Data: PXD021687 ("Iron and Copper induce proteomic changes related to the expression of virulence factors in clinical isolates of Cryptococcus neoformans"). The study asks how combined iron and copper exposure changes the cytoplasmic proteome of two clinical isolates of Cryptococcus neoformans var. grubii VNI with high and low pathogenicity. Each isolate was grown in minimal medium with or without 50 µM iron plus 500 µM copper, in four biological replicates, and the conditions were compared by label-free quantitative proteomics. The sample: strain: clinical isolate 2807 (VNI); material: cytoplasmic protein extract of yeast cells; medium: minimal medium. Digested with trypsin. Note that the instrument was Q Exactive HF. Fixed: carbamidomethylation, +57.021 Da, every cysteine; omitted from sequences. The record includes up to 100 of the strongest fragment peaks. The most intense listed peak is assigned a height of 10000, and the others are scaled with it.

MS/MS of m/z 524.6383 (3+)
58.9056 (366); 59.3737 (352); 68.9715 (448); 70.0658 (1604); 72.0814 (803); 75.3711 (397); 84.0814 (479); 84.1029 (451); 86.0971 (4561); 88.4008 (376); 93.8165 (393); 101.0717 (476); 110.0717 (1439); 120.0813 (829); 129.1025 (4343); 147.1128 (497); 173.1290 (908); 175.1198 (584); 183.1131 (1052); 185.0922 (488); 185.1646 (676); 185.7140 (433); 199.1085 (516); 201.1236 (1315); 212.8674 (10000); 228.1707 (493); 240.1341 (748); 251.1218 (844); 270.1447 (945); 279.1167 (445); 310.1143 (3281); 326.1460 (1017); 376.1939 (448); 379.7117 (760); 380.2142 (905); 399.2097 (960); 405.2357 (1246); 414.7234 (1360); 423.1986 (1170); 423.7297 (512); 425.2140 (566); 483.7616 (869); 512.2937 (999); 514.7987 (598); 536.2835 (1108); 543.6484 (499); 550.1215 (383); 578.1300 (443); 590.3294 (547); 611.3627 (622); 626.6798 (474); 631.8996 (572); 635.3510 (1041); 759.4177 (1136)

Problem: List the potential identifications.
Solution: DGHIIVKPTVIHSR
Match confidence: confident, 99%

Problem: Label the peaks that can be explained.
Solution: 175.1198 y1 +R, 399.2097 y3 +HS, 512.2937 y4 +I, 611.3627 y5 +V, 405.2357 y7²⁺ +PT, 631.8996 y11²⁺, 310.1143 b3 +DGH, 423.1986 b4 +I, 536.2835 b5 +I, 635.3510 b6 +V, 70.0658 imm. P, 72.0814 imm. V, 84.0814 imm. K-NH3, 86.0971 imm. L/I, 110.0717 imm. H